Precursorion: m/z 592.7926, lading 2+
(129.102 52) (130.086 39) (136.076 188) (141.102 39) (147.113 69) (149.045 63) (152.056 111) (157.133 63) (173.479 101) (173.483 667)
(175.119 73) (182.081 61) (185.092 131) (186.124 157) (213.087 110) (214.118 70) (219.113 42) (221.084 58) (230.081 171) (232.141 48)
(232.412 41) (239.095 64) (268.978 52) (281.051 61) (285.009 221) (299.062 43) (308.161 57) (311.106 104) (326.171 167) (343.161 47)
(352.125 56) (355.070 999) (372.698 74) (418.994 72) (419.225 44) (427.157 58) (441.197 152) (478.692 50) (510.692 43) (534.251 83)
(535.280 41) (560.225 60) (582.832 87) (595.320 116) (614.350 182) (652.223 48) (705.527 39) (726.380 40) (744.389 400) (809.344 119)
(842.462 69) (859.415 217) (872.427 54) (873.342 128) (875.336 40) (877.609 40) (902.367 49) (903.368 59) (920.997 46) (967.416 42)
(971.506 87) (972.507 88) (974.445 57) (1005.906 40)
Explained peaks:
147.113 → y1
419.225 → y4
534.251 → y5
744.389 → y7
372.698 → y7^2
859.415 → y8
972.507 → y9
535.280 → y10^2
213.087 → b2
326.171 → b3
441.197 → b4
129.102 → y1-H2O
130.086 → y1-NH3
726.380 → y7-H2O
308.161 → b3-H2O
185.092 → a2
343.161 → internal IDN
Interpretation: DPLDPIDNGTK - very strong, 99%
Elemental formula: C50H81N13O20
Monoisotopic mass: 1183.5721 Da
Error: -1.2 ppm
Intensity explained: 26%
Bonds covered: 7 of 10
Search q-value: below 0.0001
Source protein: Mg-protoporphyrin IX chelatase (CHLRE_12g510800v5, A8IKQ6)
Organism: Chlamydomonas reinhardtii
Residues whose order the peaks leave open: P5-I6, N8-T10

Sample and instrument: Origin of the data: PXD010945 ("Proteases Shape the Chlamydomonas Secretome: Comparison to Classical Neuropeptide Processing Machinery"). The sample originates from Chlamydomonas reinhardtii. Sample details: material: soluble secretome of mating gametes; extract: SDS-PAGE gel slice, tryptic digest. Digested with trypsin. Recorded with HCD fragmentation (instrument: Orbitrap Fusion).